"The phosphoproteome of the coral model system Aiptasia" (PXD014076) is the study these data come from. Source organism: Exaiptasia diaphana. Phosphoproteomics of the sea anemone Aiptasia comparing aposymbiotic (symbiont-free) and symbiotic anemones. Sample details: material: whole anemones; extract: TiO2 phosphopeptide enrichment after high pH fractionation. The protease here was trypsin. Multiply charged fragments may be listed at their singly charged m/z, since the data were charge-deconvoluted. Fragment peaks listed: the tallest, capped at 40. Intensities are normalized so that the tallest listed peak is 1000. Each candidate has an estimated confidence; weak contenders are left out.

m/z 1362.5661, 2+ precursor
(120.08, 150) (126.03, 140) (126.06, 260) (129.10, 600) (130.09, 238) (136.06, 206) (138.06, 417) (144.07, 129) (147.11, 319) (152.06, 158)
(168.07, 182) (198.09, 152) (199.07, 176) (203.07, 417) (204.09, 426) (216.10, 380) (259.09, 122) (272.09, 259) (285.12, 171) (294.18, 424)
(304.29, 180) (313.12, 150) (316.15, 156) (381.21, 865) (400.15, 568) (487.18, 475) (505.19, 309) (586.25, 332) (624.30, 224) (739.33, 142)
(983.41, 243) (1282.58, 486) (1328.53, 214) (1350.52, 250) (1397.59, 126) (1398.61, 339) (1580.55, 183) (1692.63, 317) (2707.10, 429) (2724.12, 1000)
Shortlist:
#1 DSSQSVSVEIIDDTEDENDNESFK and a sodium ion in place of a proton (+21.982 Da), position not fixed by the fragments: 40%
Annotation:
mz,ion
147.11,y1
294.18,y2
381.21,y3
624.30,y5
739.33,y6
1692.63,y14
203.07,b2
505.19,b5
1282.58,b12
1397.59,b13
129.10,y1-H2O
130.09,y1-NH3
272.09,b3-H2O
400.15,b4-H2O
487.18,b5-H2O
586.25,b6-H2O
2724.12,precursor
198.09,SQ-H2O internal
216.10,SQ internal
316.15,SVE internal
120.08,F immonium